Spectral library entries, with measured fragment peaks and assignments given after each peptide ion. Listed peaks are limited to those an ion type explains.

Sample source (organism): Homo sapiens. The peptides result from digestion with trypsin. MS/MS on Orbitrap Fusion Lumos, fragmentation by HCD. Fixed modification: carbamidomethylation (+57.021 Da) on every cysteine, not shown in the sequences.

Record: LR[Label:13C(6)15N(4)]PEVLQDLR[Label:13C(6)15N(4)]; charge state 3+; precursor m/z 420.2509
- (506.298; 100) <b4>
- (298.212; 92) <y2>
- (605.366; 75) <b5>
- (541.299; 58) <y4>
- (577.371; 31) <a5>
- (413.240; 27) <y3>
- (185.128; 23) <y1>
- (654.381; 22) <y5>
- (524.274; 21) <y4-17>
- (263.175; 17) <b2-17>
- (478.305; 13) <a4>
- (280.200; 13) <b2>
- (718.450; 12) <b6>
- (523.284; 9) <y4-18>
- (690.455; 8) <a6>
Certainty: 99%

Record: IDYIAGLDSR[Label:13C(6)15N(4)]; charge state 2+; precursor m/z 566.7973
- (628.330; 100) <y6>
- (136.076; 56) <imm. Y>
- (557.294; 45) <y5>
- (272.160; 40) <y2>
- (904.477; 39) <y8>
- (392.183; 35) <b3>
- (741.414; 33) <y7>
- (1019.503; 27) <y9>
- (229.118; 25) <b2>
- (249.160; 19) <internal YI-28>
- (201.124; 12) <a2>
- (185.128; 8) <y1>
- (277.155; 5) <internal YI>
- (463.221; 5) <internal DYIA>
Certainty: 99%